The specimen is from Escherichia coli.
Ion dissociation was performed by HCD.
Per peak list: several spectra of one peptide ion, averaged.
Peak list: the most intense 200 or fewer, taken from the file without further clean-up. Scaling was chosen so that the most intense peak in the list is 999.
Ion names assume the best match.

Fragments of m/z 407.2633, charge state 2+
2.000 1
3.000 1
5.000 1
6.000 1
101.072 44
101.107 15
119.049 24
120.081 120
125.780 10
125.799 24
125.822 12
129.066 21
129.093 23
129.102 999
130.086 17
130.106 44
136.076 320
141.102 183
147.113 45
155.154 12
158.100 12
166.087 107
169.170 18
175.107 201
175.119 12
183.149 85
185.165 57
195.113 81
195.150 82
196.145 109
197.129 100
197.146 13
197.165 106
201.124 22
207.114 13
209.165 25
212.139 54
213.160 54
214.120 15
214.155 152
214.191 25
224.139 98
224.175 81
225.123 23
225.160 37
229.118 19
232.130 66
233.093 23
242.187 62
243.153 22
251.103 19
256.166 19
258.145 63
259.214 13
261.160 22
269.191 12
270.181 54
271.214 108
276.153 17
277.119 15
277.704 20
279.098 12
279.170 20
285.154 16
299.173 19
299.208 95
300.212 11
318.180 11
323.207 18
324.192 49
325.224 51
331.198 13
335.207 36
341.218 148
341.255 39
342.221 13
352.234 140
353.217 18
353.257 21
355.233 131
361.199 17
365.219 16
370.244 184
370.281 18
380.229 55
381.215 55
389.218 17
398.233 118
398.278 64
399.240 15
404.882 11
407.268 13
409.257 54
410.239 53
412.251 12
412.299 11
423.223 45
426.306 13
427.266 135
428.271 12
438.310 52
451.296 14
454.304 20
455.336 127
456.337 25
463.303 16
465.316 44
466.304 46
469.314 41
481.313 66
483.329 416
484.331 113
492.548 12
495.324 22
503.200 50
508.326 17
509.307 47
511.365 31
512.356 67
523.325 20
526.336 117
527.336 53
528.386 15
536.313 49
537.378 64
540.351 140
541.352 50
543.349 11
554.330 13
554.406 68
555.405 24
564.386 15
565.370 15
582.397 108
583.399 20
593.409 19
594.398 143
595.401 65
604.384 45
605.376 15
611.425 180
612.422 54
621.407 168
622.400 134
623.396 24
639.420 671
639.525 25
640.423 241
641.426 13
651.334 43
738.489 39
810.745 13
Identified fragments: 175.107 (y2 +VG), 232.130 (y3 +G), 331.198 (y4 +V), 242.187 (b2 +KL), 370.244 (b3 +Q), 483.329 (b4 +L), 582.397 (b5 +V), 639.420 (b6 +G), 738.489 (b7 +V), 214.120 (y3-H2O), 224.175 (b2-H2O), 225.160 (b2-NH3), 352.234 (b3-H2O), 353.217 (b3-NH3), 465.316 (b4-H2O), 466.304 (b4-NH3), 564.386 (b5-H2O), 565.370 (b5-NH3), 621.407 (b6-H2O), 101.107 (a1), 214.191 (a2), 455.336 (a4), 554.406 (a5), 611.425 (a6), 407.268 (p²⁺), 256.166 (VGV internal), 270.181 (LVG internal), 341.218 (QLV internal), 355.233 (LQL internal), 454.304 (LQLV internal), 101.072 (immonium Q), 342.221 (QLV internal 13C), 456.337 (a4 13C), 484.331 (b4 13C), 555.405 (a5 13C), 583.399 (b5 13C), 612.422 (a6 13C), 640.423 (b6 13C), 641.426 (b6 13C2)
Proposed peptide: KLQLVGVG
Confidence: 0.99
Calculated monoisotopic mass: 812.5120 Da; Matched intensity: 38%; Organism: Escherichia coli; Order taken from the database: K1-L2